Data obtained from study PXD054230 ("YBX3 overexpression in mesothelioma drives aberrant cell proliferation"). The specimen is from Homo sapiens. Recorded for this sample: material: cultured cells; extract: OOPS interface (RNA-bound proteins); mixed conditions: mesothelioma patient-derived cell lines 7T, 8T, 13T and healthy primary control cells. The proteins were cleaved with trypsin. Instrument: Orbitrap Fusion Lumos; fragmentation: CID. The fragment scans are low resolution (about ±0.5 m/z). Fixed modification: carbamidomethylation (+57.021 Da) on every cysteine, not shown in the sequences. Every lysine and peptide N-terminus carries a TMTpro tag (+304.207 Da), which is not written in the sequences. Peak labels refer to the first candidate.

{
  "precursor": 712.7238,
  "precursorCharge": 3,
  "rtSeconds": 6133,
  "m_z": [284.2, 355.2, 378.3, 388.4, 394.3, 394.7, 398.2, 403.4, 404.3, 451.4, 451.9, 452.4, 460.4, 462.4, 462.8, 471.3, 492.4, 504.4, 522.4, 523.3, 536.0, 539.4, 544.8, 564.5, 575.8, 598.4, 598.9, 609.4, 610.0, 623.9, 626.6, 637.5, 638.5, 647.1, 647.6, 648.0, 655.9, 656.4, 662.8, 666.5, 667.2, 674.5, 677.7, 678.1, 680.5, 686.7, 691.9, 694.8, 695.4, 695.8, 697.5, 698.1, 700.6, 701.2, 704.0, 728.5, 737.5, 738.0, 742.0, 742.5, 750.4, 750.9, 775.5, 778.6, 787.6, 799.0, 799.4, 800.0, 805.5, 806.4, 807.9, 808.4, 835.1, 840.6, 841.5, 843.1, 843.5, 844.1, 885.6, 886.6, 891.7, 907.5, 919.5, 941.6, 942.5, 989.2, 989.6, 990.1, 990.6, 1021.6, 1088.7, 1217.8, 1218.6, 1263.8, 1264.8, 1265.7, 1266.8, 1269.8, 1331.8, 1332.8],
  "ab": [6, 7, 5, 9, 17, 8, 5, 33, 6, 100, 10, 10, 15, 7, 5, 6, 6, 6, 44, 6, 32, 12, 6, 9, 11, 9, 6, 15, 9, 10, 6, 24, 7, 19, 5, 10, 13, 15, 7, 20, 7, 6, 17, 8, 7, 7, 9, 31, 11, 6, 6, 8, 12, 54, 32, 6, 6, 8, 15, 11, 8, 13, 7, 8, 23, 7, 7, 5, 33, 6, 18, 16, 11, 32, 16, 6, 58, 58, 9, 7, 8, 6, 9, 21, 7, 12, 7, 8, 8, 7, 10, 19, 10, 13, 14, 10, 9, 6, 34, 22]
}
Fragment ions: y1 at 451.4, y2 at 522.4, y3 at 637.5, y5 at 805.5, y5(2+) at 403.4, y6 at 919.5, y6(2+) at 460.4, y8(2+) at 598.4, b5 at 840.6, b6 at 941.6, b7 at 1088.7, b8 at 1217.8, b8(2+) at 609.4, b9 at 1331.8, b9(2+) at 666.5, b11(2+) at 750.4, b12(2+) at 807.9, b13(2+) at 843.5, y2-H2O at 504.4, y5-H2O at 787.6, b7-H2O(2+) at 536.0, b12-H2O(2+) at 799.0, y2 iso1 at 523.3, y3 iso1 at 638.5, y5 iso1 at 806.4, b5 iso1 at 841.5, b6 iso1 at 942.5, b8 iso1 at 1218.6, b9 iso1 at 1332.8
Call: GFAFITFENPADAK
Probability correct: 0.99
Modifications: only the fixed ones | Molecular formula: C88[13C]14H152N18[15N]4O27 | Matched intensity: 46% | Backbone bonds with an ion: 8 of 13 | Order not shown by the fragments: G1-I5, P10-A11